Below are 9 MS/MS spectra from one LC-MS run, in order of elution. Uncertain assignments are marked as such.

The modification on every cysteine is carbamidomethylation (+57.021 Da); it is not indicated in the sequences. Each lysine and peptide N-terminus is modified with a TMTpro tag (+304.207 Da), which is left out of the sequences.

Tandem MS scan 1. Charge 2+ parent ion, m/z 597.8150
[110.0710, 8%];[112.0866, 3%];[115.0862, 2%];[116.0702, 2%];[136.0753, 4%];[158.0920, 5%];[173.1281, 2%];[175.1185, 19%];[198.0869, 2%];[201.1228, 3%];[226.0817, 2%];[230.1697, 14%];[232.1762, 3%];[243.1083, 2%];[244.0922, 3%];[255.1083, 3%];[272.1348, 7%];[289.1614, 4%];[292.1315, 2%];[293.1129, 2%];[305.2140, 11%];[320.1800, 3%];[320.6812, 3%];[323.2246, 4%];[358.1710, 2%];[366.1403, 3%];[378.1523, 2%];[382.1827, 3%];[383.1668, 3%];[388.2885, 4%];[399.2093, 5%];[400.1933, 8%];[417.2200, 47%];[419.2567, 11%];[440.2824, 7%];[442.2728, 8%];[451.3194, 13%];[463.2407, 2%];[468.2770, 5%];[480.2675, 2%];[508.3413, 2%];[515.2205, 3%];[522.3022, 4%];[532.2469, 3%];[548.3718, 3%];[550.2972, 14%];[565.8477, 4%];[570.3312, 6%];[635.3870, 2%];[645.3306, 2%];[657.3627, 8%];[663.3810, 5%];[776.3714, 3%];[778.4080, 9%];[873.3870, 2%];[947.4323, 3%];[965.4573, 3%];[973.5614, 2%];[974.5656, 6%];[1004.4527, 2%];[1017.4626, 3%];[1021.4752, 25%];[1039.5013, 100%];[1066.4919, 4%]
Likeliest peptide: NMIDQNR (prob. 99%)
Precursor error: +0.6 ppm
Bond coverage: 6 of 6
Explained peaks: [(112.0866, "R-NH3 immonium"), (158.0920, "y1-NH3+"), (175.1185, "y1+"), (272.1348, "y2-NH3+"), (289.1614, "y2+"), (305.2140, "tag ion"), (399.2093, "y3-H2O+"), (400.1933, "y3-NH3+"), (417.2200, "y3+"), (419.2567, "b1+"), (515.2205, "y4-NH3+"), (522.3022, "a2+"), (532.2469, "y4+"), (550.2972, "b2+"), (635.3870, "a3+"), (645.3306, "y5+"), (663.3810, "b3+"), (776.3714, "y6+"), (778.4080, "b4+")]

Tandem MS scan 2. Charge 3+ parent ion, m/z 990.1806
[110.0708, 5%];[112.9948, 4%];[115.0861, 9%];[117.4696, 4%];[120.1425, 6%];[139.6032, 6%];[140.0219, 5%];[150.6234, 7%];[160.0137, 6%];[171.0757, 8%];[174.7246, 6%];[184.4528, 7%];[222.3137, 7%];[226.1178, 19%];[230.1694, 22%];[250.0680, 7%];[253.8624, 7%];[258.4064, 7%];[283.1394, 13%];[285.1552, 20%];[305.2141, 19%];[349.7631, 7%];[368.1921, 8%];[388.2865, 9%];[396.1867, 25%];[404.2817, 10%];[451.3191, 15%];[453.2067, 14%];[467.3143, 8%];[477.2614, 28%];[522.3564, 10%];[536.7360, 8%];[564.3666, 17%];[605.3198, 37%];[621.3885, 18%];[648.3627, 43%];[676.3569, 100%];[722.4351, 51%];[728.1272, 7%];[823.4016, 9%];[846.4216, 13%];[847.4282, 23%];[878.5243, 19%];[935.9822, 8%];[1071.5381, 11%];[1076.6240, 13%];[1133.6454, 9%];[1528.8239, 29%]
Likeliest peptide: GDAGAP[Oxidation]GPQGPSGAP[Oxidation]GPQGPTGVTGP[Oxidation]K (prob. 65%)
Explained peaks: [(171.0757, "P[Oxidation]G internal"), (226.1178, "PQ internal"), (283.1394, "GPQ internal"), (305.2141, "tag ion"), (396.1867, "P[Oxidation]GPQ internal"), (451.3191, "y1+"), (453.2067, "P[Oxidation]GPQG internal"), (477.2614, "b2+"), (564.3666, "y2+"), (605.3198, "b4+"), (621.3885, "y3+"), (648.3627, "a5+"), (676.3569, "b5+"), (722.4351, "y4+"), (846.4216, "b7+"), (878.5243, "y6+"), (1071.5381, "b9+"), (1076.6240, "y8+"), (1133.6454, "y9+"), (1528.8239, "y13+")]

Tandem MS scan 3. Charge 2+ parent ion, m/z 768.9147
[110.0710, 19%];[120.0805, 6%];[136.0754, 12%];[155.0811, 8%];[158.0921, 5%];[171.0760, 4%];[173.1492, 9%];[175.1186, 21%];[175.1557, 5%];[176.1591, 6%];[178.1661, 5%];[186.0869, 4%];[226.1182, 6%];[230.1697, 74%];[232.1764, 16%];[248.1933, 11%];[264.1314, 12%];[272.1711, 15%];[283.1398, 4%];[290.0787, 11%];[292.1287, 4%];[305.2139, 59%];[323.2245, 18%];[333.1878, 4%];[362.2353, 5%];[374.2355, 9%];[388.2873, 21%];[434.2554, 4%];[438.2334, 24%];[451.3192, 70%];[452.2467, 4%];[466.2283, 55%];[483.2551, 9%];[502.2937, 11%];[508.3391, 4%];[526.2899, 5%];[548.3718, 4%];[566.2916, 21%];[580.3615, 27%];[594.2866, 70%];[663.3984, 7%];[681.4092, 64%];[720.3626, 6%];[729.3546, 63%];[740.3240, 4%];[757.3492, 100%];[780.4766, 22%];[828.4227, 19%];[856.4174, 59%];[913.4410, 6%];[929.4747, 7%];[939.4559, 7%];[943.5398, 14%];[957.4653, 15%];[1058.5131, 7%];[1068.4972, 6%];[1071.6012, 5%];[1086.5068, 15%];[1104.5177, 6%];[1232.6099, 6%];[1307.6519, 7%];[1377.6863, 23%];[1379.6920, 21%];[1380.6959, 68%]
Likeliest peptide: CQ[Deamidated]YVTEK (prob. 99%)
Precursor error: -0.1 ppm
Bond coverage: 5 of 6
Explained peaks: [(136.0754, "Y immonium"), (305.2139, "tag ion"), (451.3192, "y1+"), (566.2916, "a2+"), (580.3615, "y2+"), (594.2866, "b2+"), (663.3984, "y3-H2O+"), (681.4092, "y3+"), (729.3546, "a3+"), (740.3240, "b3-NH3+"), (757.3492, "b3+"), (780.4766, "y4+"), (828.4227, "a4+"), (856.4174, "b4+"), (929.4747, "a5+"), (939.4559, "b5-H2O+"), (943.5398, "y5+"), (957.4653, "b5+"), (1058.5131, "a6+"), (1068.4972, "b6-H2O+"), (1086.5068, "b6+")]

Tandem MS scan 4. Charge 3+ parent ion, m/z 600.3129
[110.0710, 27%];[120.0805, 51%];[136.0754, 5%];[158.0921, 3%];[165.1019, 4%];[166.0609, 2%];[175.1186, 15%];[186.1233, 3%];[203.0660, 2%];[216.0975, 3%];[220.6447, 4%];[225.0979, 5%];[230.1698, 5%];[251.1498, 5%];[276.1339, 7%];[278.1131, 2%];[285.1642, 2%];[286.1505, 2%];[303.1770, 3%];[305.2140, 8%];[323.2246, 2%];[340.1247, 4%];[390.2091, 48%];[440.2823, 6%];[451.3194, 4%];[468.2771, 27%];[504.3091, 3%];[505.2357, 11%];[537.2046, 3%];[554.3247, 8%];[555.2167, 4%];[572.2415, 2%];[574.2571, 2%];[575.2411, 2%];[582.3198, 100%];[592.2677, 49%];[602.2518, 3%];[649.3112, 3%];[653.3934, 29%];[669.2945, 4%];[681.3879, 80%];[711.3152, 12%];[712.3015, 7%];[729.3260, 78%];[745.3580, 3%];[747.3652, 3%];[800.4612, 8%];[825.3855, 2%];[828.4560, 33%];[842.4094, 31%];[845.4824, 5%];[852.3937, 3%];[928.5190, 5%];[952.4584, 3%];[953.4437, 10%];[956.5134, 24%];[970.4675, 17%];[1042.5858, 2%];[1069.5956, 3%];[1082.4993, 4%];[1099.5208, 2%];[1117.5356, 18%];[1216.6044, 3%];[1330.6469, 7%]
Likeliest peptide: YNVFQIHSDSQR selected as M+1 (prob. 99%)
Bond coverage: 11 of 11
Explained peaks: [(110.0710, "H immonium"), (120.0805, "F immonium"), (136.0754, "Y immonium"), (158.0921, "y1-NH3+"), (175.1186, "y1+"), (203.0660, "SD internal"), (216.0975, "SQ internal"), (225.0979, "HS internal"), (251.1498, "IH internal"), (276.1339, "FQ internal"), (285.1642, "y2-H2O+"), (286.1505, "y2-NH3+"), (303.1770, "y2+"), (305.2140, "tag ion"), (340.1247, "HSD internal"), (390.2091, "y3+"), (440.2823, "a1+"), (468.2771, "b1+"), (505.2357, "y4+"), (554.3247, "a2+"), (574.2571, "y5-H2O+"), (575.2411, "y5-NH3+"), (582.3198, "b2+"), (592.2677, "y5+"), (653.3934, "a3+"), (681.3879, "b3+"), (711.3152, "y6-H2O+"), (712.3015, "y6-NH3+"), (729.3260, "y6+"), (800.4612, "a4+"), (825.3855, "y7-NH3+"), (828.4560, "b4+"), (842.4094, "y7+"), (928.5190, "a5+"), (952.4584, "y8-H2O+"), (953.4437, "y8-NH3+"), (956.5134, "b5+"), (970.4675, "y8+"), (1069.5956, "b6+"), (1099.5208, "y9-H2O+"), (1117.5356, "y9+"), (1216.6044, "y10+"), (1330.6469, "y11+")]

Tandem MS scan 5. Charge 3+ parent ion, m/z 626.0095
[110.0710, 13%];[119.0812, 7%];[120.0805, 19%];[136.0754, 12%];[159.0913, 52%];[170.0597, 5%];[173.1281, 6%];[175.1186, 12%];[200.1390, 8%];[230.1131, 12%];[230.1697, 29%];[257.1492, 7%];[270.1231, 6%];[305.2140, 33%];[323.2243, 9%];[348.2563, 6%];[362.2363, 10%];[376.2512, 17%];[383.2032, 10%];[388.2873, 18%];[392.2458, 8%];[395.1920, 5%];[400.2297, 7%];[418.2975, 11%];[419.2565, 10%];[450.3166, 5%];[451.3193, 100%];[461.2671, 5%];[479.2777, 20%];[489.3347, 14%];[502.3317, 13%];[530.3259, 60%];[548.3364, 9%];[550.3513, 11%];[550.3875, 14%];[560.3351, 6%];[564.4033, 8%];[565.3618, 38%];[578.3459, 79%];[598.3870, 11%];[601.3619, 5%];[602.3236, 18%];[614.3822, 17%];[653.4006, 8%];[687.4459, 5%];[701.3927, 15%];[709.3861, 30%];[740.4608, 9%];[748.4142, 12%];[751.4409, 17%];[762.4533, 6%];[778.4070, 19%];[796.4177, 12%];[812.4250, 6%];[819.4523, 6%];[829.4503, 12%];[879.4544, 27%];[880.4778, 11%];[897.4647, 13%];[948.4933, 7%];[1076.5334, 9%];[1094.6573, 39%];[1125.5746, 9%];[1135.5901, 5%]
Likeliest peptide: SSVMSTVEWNK (prob. 99%)
Precursor error: +0.5 ppm
Bond coverage: 10 of 10
Explained peaks: [(159.0913, "W immonium"), (305.2140, "tag ion"), (392.2458, "b1+"), (451.3193, "y1+"), (461.2671, "b2-H2O+"), (479.2777, "b2+"), (548.3364, "y2-NH3+"), (550.3513, "a3+"), (560.3351, "b3-H2O+"), (565.3618, "y2+"), (578.3459, "b3+"), (709.3861, "b4+"), (751.4409, "y3+"), (778.4070, "b5-H2O+"), (796.4177, "b5+"), (879.4544, "b6-H2O+"), (880.4778, "y4+"), (897.4647, "b6+"), (1125.5746, "b8+")]

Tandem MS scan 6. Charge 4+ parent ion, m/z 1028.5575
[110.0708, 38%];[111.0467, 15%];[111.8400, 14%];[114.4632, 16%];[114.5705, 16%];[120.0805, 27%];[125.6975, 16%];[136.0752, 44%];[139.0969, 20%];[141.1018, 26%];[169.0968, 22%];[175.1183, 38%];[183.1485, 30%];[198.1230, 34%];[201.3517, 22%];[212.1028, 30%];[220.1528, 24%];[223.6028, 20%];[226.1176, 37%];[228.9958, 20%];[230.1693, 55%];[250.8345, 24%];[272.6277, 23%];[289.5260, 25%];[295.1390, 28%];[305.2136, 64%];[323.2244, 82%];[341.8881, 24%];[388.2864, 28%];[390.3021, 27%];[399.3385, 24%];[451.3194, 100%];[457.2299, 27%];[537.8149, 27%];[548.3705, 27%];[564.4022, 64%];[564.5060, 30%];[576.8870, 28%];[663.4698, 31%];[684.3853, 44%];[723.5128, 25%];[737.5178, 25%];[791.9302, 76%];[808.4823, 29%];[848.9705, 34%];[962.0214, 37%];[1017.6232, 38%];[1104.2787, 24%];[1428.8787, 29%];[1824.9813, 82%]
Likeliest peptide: KDEGLTN[Deamidated]GGTLEPAMPNTYGVEPLPQEVLK (prob. 80%)
Explained peaks: [(136.0752, "Y immonium"), (305.2136, "tag ion"), (451.3194, "y1+"), (564.4022, "y2+"), (663.4698, "y3+"), (684.3853, "b7++"), (737.5178, "b1+"), (791.9302, "b10++"), (1017.6232, "y6+"), (1824.9813, "b12+")]

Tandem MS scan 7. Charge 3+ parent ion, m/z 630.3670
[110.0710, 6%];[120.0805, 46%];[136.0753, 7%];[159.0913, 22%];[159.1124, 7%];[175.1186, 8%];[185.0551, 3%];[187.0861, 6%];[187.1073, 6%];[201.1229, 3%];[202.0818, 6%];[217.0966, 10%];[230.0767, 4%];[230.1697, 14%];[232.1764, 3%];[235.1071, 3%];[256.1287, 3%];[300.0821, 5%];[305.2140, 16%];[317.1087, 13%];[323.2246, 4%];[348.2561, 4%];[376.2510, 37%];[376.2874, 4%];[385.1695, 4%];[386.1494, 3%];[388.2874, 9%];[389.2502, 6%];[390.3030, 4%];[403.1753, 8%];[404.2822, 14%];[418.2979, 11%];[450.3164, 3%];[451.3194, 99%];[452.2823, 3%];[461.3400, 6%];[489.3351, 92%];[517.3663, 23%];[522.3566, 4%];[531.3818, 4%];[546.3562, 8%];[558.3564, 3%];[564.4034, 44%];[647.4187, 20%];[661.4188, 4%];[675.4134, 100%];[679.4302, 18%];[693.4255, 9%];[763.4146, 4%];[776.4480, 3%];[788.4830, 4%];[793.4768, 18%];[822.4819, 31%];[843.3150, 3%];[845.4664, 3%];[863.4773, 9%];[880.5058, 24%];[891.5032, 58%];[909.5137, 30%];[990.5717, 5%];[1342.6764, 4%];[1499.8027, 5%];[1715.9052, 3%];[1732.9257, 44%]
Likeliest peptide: ALWFSVSNDLK selected as M+1 (prob. 99%)
Bond coverage: 10 of 10
Explained peaks: [(120.0805, "F immonium"), (159.0913, "W immonium"), (159.1124, "SV-CO internal"), (187.1073, "SV internal"), (202.0818, "SN internal"), (217.0966, "FS-H2O internal"), (230.0767, "ND internal"), (235.1071, "FS internal"), (305.2140, "tag ion"), (317.1087, "SND internal"), (348.2561, "a1+"), (376.2510, "b1+"), (451.3194, "y1+"), (461.3400, "a2+"), (489.3351, "b2+"), (564.4034, "y2+"), (647.4187, "a3+"), (661.4188, "y3-H2O+"), (675.4134, "b3+"), (679.4302, "y3+"), (776.4480, "y4-NH3+"), (793.4768, "y4+"), (822.4819, "b4+"), (863.4773, "y5-NH3+"), (880.5058, "y5+"), (891.5032, "b5-H2O+"), (909.5137, "b5+"), (990.5717, "b6-H2O+")]

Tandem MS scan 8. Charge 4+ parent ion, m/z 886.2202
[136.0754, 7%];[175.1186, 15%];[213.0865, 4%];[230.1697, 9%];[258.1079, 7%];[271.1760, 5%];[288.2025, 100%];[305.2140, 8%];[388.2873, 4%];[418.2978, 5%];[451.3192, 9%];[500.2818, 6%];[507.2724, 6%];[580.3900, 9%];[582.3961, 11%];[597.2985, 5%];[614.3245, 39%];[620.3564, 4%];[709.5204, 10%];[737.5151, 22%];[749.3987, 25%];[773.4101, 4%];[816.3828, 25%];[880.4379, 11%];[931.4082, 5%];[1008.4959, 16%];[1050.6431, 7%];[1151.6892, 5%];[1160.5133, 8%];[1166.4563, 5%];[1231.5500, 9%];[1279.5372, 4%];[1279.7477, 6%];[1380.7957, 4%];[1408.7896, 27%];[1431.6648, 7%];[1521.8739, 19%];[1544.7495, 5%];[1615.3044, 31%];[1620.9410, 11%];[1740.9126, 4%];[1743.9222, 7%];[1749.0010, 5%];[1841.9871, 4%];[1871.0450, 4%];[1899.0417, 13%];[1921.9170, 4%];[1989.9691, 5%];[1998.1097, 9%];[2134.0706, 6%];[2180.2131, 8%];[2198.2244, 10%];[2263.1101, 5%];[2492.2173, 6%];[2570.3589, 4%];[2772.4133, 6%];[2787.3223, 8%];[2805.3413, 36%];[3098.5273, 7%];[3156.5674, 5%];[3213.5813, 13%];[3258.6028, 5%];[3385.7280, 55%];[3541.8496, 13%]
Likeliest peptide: unassigned

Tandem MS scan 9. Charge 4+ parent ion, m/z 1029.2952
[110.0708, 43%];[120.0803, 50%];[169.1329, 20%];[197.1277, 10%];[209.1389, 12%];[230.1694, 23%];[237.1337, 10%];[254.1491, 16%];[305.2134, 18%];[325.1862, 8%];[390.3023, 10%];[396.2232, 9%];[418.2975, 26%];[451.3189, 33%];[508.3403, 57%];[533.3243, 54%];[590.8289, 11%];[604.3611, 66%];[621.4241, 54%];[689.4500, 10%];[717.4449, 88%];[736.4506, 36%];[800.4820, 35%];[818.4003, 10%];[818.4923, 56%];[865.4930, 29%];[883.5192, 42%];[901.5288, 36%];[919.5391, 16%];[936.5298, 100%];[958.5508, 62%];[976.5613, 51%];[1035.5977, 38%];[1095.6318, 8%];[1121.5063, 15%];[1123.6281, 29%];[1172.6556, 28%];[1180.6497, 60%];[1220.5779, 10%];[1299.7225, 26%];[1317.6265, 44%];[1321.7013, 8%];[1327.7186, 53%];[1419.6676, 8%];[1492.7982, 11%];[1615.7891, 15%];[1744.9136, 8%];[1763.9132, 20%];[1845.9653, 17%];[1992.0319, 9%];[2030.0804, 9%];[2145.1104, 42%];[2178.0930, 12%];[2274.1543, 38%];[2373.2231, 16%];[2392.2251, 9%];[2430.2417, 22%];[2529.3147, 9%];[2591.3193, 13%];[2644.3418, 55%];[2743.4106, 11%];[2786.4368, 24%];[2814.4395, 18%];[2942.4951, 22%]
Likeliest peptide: LDALTTGFGFPVGAATLADEVGVDVAQHVAEDLGK with a sodium ion in place of a proton (+21.982 Da) (unlocalised) (prob. 90%)
Explained peaks: [(110.0708, "H immonium"), (120.0803, "F immonium"), (169.1329, "PV-CO internal"), (197.1277, "PV internal"), (209.1389, "HV-CO internal"), (237.1337, "HV internal"), (254.1491, "PVG internal"), (305.2134, "tag ion"), (325.1862, "PVGA internal"), (390.3023, "a1+"), (396.2232, "PVGAA internal"), (418.2975, "b1+"), (451.3189, "y1+"), (508.3403, "y2+"), (533.3243, "b2+"), (604.3611, "b3+"), (621.4241, "y3+"), (689.4500, "a4+"), (717.4449, "b4+"), (736.4506, "y4+"), (800.4820, "b5-H2O+"), (818.4923, "b5+"), (865.4930, "y5+"), (901.5288, "b6-H2O+"), (919.5391, "b6+"), (936.5298, "y6+"), (958.5508, "b7-H2O+"), (976.5613, "b7+"), (1035.5977, "y7+"), (1095.6318, "a8+"), (1123.6281, "b8+"), (1172.6556, "y8+"), (1180.6497, "b9+"), (1299.7225, "a10+"), (1327.7186, "b10+"), (2145.1104, "b19+"), (2178.0930, "y18+"), (2274.1543, "b20+"), (2373.2231, "b21+"), (2392.2251, "y20+"), (2430.2417, "b22+"), (2529.3147, "b23+"), (2591.3193, "y23+"), (2644.3418, "b24+"), (2743.4106, "b25+"), (2786.4368, "a26+"), (2814.4395, "b26+"), (2942.4951, "b27+")]

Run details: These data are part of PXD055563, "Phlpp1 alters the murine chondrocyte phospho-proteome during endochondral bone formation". Origin (species): Mus musculus. Experimental condition: material: chondrocytes; extract: total protein (unenriched); fraction: 10. Digestion enzyme: trypsin. Acquisition was done on Orbitrap Fusion Lumos.